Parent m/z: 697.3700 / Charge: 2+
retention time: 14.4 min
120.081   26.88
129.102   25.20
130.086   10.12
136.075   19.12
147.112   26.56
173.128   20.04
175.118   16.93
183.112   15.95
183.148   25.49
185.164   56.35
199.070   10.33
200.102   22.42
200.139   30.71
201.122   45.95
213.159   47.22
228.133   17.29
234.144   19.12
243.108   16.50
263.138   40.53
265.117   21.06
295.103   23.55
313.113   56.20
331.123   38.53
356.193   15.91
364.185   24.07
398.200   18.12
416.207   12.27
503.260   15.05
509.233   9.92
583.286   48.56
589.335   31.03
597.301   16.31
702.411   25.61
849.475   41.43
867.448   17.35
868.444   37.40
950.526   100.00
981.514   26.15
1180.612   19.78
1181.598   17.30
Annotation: y8 at 950.526 | b3-H2O at 313.113 | y7 at 849.475 | b3 at 331.123 | y5 at 589.335 | immonium F at 120.081 | y1 at 147.112 | y6 at 702.411 | y1-H2O at 129.102 | y2 at 234.144 | internal INQ at 356.193 | internal FINQ at 503.260 | b2-H2O at 199.070 | y1-NH3 at 130.086
Sequence: ESNITFINQISK [0.99]
Elemental formula: C61H100N16O21; Mass error: +0.4 ppm; Bonds covered: 7 of 11; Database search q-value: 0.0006; Protein's organism: Dictyostelium discoideum; Order not shown by the fragments: E1-N3, N8-I10

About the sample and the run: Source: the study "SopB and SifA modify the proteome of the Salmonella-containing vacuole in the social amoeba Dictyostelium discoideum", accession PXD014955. The study covers Dictyostelium discoideum and Salmonella enterica subsp. enterica serovar Typhimurium str. 14028S. Experimental condition: fraction: gel slice 2. Cleaved with trypsin. Instrument: Q Exactive (fragmentation by HCD).